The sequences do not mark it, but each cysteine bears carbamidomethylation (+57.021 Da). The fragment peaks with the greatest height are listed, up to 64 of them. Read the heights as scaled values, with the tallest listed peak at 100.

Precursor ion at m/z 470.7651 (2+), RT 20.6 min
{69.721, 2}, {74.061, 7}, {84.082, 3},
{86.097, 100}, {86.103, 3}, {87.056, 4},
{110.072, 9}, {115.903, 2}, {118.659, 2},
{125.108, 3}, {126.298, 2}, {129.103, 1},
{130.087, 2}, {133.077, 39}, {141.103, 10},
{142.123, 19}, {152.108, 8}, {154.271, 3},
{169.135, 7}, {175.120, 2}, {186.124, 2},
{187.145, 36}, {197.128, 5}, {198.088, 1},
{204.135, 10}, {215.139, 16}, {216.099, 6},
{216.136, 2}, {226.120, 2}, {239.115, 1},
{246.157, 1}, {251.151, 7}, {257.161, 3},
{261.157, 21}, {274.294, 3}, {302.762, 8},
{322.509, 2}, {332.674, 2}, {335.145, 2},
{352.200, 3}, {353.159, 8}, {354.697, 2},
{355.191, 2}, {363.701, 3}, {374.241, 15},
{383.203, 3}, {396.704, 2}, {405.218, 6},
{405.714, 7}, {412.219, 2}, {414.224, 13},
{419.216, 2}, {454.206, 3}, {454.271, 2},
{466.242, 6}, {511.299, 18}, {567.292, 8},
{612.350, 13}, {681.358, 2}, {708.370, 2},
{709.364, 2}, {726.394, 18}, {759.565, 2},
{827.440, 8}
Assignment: KQYFINK, probability 65%; alternatively other, probability 35%
Precursor neutral mass: 939.516 Da
Peak assignments:
84.08  imm K-NH3
86.10  imm L/I
87.06  imm N
129.10  y1-H2O
130.09  y1-NH3
257.16  b2
261.16  y2
374.24  y3
567.29  b4

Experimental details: Sample from Drosophila melanogaster. Sample details: material: flight muscle. Proteolytic enzyme: trypsin. Instrument: Q Exactive HF; fragmentation: HCD.